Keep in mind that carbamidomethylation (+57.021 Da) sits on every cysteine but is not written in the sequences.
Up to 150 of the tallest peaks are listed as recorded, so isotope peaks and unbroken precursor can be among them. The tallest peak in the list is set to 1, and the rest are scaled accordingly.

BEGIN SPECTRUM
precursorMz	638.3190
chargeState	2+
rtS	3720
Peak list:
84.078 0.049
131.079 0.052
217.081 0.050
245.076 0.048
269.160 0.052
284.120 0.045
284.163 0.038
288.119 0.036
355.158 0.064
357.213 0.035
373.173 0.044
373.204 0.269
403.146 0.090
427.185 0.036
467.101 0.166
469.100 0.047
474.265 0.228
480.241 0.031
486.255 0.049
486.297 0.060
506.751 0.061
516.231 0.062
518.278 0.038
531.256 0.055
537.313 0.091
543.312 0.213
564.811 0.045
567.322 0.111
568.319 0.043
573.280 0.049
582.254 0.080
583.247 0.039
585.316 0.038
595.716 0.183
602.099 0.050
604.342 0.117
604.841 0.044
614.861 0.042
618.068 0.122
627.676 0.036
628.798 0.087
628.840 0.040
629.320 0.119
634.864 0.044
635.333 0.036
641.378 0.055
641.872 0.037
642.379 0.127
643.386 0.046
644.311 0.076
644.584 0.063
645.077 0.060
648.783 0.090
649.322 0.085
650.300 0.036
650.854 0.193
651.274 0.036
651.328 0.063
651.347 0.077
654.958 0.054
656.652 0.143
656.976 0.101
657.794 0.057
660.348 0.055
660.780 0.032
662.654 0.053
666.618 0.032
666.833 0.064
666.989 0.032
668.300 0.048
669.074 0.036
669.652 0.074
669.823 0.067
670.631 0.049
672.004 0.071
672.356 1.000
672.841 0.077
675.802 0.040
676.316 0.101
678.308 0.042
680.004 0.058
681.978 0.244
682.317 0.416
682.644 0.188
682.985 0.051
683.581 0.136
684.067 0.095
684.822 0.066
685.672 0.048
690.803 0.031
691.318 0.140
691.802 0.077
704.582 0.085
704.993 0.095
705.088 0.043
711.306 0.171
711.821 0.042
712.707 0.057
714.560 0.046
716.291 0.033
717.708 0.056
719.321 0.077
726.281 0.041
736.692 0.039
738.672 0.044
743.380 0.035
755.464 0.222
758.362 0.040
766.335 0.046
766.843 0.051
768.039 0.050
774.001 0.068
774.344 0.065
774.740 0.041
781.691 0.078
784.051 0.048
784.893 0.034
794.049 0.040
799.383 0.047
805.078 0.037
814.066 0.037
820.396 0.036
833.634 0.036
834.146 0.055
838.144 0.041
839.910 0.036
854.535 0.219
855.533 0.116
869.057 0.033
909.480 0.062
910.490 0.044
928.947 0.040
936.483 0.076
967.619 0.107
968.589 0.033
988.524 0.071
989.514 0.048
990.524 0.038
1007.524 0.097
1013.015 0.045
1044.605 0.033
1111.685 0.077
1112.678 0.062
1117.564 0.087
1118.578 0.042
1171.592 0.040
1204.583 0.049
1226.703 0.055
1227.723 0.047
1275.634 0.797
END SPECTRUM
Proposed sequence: SAEDIIEEIEK (confidence 0.90)
Modifications: none; Calculated mass: 1274.6242 Da; From protein: A-type Na(+),H(+)-transporting-ATP synthase subunit E (CPM_0035, A0A1N5S1M2); Position in protein: 2-12; Protein's organism: Cuniculiplasma divulgatum; Residues whose order the peaks leave open: S1-A2, E8-K11
Ion assignments: 518.278: y(4), 988.524: y(8), 1117.564: y(9) +E, 288.119: b(3) +SAE, 403.146: b(4) +D, 516.231: b(5) +I, 629.320: b(6) +I, 758.362: b(7) +E, 743.380: y(6)-NH3, 486.255: y(8)-NH3^2, 1275.634: p

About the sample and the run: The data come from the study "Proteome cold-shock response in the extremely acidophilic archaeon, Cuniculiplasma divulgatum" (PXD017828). In terms of species, the sample is from Cuniculiplasma divulgatum. The study asks how the acidophilic archaeon Cuniculiplasma divulgatum responds to a short cold shock. Triplicate exponential cultures grown at 37 °C were split; one half was placed at 0 °C for 3 h while the other half stayed at 37 °C, and intracellular proteomes were compared by label-free quantification. Experimental condition: strain: S5 (JCM 30642T); material: cells; medium: modified DSMZ medium 88. Protease: trypsin.